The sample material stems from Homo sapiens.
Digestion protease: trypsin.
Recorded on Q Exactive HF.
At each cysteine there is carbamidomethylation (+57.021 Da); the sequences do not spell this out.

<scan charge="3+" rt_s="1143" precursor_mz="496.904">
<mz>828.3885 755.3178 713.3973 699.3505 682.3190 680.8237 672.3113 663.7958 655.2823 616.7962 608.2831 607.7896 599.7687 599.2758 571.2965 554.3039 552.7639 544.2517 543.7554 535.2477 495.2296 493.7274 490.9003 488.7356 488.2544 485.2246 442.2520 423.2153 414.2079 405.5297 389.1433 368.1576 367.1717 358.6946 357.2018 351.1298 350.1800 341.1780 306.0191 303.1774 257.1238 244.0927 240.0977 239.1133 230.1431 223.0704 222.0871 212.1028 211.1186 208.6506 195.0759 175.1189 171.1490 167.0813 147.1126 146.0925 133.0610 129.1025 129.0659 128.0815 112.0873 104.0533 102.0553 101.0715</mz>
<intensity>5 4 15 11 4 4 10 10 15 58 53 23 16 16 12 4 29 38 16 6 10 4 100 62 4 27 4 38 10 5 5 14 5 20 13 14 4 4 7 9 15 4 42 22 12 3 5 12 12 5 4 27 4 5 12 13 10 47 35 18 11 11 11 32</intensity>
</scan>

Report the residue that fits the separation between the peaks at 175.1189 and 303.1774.
Gap 128.0585: glutamine (Q), residue mass 128.0586.

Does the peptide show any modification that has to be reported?
Negative.

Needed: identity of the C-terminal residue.
That is arginine (R).

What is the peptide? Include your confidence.
1. QQQQMEQERQR, 0.99

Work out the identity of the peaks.
175.1189 y1
303.1774 y2
230.1431 y3 2+
358.6946 y5 2+
423.2153 y6 2+
488.7356 y7 2+
552.7639 y8 2+
616.7962 y9 2+
680.8237 y10 2+
257.1238 b2
442.2520 y3-NH3
571.2965 y4-NH3
699.3505 y5-NH3
350.1800 y5-NH3 2+
828.3885 y6-NH3
414.2079 y6-H2O 2+
543.7554 y8-H2O 2+
544.2517 y8-NH3 2+
607.7896 y9-H2O 2+
608.2831 y9-NH3 2+
672.3113 y10-NH3 2+
239.1133 b2-H2O
240.0977 b2-NH3
367.1717 b3-H2O
368.1576 b3-NH3
495.2296 b4-H2O
755.3178 b6-H2O
101.0715 a1
490.9003 p-H2O 3+
102.0553 Imm-E
104.0533 Imm-M
112.0873 Imm-R-NH3

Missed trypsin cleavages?
Total missed: 1 (after R9).